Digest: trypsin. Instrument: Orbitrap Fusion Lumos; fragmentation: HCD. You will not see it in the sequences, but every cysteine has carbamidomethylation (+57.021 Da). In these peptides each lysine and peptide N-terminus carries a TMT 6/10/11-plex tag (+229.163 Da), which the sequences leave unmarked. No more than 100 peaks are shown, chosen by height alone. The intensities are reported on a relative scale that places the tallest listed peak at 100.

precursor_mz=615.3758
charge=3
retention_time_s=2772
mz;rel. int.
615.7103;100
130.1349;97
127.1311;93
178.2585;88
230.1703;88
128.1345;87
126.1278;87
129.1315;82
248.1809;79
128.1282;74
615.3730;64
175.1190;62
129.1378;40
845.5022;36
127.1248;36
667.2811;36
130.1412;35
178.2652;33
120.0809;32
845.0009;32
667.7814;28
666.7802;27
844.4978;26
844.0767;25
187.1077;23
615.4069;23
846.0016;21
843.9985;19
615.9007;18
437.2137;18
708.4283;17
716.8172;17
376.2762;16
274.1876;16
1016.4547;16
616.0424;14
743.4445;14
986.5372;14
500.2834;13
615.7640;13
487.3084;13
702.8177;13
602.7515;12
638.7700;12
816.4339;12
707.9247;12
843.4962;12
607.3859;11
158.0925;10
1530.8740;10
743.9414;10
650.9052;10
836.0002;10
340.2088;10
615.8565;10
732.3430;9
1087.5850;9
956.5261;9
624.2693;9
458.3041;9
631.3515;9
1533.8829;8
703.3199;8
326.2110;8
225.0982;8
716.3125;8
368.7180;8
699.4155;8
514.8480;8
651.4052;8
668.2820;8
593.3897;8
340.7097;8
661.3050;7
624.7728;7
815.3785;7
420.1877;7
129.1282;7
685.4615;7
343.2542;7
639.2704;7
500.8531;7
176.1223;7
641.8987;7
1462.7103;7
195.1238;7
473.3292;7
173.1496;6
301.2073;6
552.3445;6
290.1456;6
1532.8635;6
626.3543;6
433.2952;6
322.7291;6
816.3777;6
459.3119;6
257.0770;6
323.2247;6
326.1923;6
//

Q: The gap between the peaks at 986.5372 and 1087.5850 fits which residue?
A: The residue matching the gap of 101.0478 is threonine (T), residue mass 101.0477.

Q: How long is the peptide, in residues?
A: The peptide is 14 residues long.

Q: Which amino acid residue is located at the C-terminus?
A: Arginine (R)

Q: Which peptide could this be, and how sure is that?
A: GKLTGLGQSNAALR (confidence 0.99)

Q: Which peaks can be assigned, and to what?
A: 175.12 [y1], 631.35 [y6], 816.43 [y8], 986.54 [y10], 1087.59 [y11], 322.73 [b2(2+)], 458.30 [b5(2+)], 514.85 [b6(2+)], 607.39 [b8(2+)], 650.91 [b9(2+)], 707.92 [b10(2+)], 743.44 [b11(2+)], 158.09 [y1-NH3], 641.90 [b9-H2O(2+)], 699.42 [b10-NH3(2+)], 615.37 [p(3+)], 230.17 [cleaved tag], 126.13 [reporter], 127.12 [reporter], 127.13 [reporter], 128.13 [reporter], 128.13 [reporter], 129.13 [reporter], 129.13 [reporter], 129.14 [reporter], 130.13 [reporter], 130.14 [reporter], 176.12 [y1 M+1], 615.71 [p(3+) M+1], 651.41 [b9(2+) M+1], 708.43 [b10(2+) M+1], 743.94 [b11(2+) M+1]